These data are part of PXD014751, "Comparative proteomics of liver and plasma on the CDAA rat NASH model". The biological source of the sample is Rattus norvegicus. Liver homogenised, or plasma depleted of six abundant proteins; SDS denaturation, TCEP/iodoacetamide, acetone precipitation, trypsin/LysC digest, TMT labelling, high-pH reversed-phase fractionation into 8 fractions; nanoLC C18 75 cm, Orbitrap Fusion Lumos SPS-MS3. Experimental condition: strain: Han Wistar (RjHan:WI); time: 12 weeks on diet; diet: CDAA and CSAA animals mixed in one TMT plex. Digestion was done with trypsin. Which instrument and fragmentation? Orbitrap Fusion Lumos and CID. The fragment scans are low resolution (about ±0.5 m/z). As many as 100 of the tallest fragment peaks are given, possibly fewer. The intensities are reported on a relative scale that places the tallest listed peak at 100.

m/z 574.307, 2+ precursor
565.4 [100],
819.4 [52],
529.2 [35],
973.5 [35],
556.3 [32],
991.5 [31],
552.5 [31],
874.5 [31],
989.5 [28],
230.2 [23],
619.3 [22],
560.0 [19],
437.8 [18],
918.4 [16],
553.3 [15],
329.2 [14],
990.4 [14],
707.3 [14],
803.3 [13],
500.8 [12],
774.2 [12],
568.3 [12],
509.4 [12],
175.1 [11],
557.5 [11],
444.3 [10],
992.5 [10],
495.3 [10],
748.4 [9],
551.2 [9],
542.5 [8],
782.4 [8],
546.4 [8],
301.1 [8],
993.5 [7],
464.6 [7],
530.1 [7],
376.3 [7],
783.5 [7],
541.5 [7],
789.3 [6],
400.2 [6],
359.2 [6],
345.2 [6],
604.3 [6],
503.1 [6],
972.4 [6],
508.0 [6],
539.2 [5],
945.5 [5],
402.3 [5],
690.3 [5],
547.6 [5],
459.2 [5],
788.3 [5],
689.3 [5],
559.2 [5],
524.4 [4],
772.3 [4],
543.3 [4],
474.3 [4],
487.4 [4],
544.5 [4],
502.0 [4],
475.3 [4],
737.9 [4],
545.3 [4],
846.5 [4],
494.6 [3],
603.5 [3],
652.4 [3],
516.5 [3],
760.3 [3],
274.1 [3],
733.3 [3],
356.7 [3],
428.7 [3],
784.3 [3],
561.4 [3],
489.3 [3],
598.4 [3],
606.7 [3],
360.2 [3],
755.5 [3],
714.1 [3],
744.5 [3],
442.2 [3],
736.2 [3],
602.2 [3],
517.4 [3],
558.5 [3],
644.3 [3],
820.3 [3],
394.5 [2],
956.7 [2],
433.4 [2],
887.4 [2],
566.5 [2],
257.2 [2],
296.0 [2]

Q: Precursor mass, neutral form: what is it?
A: Multiplying (m/z − 1.00728) by 2 gives a neutral mass of 1146.599 Da.

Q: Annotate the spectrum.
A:
* 175.1 = y1 +R
* 274.1 = y2 +V
* 345.2 = y3 +A
* 230.2 = y4 2+ +N
* 619.3 = y5 +C[Carbamidomethyl]
* 748.4 = y6 +E
* 819.4 = y7 +A
* 329.2 = b1 +[TMT6plex]-V
* 400.2 = b2 +A
* 529.2 = b3 +E
* 689.3 = b4 +C[Carbamidomethyl]
* 803.3 = b5 +N
* 874.5 = b6 +A
* 973.5 = b7 +V
* 257.2 = y2-NH3
* 565.4 = parent-H2O 2+
* 530.1 = b3 13C
* 820.3 = y7 13C

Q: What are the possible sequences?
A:
1. [TMT6plex]-VAEC[Carbamidomethyl]NAVR, confident, 99%